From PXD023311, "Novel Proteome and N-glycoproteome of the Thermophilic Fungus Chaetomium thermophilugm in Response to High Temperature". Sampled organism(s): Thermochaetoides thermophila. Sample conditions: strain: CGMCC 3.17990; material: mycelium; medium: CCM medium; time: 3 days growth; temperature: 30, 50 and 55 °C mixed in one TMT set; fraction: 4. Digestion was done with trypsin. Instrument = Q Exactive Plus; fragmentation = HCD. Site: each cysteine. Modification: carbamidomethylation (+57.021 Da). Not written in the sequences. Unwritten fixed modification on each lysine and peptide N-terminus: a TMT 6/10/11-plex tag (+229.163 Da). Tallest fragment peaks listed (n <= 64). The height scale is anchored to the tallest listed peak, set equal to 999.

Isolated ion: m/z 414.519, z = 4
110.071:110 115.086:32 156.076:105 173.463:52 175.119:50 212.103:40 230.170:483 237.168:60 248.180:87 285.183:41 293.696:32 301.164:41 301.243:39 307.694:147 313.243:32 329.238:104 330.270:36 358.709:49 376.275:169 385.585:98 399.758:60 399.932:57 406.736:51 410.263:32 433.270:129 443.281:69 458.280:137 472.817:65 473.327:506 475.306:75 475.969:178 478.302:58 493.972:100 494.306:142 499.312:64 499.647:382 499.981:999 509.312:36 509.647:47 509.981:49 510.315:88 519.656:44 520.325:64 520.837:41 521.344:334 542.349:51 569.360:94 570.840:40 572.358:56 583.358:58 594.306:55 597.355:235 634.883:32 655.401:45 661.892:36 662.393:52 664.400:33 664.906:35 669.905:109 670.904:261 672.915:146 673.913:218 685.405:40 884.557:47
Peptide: VERPNKPK (high, 99%)
Modified residues: only the fixed ones
Cleavages seen: 6 of 7
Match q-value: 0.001
Protein match: Glucose-6-phosphate 1-epimerase (CTHT_0058850, G0SCY8)
Protein positions: 2-9
Protein's organism: Chaetomium thermophilum
Residues whose order the peaks leave open: N5-K6
Ion assignments:
230.170,whole tag
237.168,y2++
301.243,a1
307.694,b3++
329.238,b1
376.275,y1
399.932,y6+++
410.263,precursor-NH3++++
458.280,b2
472.817,y4++
473.327,y2
521.344,y5++
569.360,int. PNK
583.358,b6-NH3++
597.355,b3-NH3
655.401,y7-NH3++